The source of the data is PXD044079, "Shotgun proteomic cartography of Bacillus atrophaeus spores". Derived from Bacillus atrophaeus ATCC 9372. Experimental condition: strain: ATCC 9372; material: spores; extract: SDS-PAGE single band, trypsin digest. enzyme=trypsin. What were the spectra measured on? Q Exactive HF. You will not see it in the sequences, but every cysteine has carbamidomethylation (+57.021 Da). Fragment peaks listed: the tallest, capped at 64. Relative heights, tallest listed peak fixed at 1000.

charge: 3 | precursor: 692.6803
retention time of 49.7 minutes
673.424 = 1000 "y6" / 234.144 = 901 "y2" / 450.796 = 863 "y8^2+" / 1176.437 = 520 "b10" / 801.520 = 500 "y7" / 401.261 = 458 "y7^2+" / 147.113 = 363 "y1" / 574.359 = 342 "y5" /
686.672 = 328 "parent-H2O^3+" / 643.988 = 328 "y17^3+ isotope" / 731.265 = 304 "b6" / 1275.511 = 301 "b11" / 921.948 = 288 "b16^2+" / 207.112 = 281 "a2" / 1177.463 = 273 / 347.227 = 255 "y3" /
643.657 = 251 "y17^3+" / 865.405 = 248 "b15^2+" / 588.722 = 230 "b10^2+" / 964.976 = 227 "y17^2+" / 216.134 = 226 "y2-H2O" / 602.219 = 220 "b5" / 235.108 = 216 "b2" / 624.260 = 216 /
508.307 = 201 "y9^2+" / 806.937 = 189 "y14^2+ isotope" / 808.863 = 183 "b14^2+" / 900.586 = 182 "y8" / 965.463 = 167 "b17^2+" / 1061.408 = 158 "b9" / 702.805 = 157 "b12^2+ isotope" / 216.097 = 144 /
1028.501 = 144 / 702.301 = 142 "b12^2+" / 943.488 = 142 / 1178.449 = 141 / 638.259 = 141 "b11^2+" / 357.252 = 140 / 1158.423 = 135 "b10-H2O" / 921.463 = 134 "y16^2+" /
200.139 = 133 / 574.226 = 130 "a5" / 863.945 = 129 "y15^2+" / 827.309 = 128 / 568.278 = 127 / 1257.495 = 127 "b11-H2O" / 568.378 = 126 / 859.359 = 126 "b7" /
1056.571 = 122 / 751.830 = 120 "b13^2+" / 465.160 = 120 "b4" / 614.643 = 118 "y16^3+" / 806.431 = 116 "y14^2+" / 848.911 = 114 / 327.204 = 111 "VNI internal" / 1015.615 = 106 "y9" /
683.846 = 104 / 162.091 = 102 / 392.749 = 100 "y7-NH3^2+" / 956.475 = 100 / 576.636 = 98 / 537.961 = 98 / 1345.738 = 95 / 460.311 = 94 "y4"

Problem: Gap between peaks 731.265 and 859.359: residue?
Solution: The distance between the peaks is 128.094, which fits the residue mass of lysine (K), 128.095.

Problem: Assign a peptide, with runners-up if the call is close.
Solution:
1) FSDDHEKSDDVKVNILSK, very high, 99%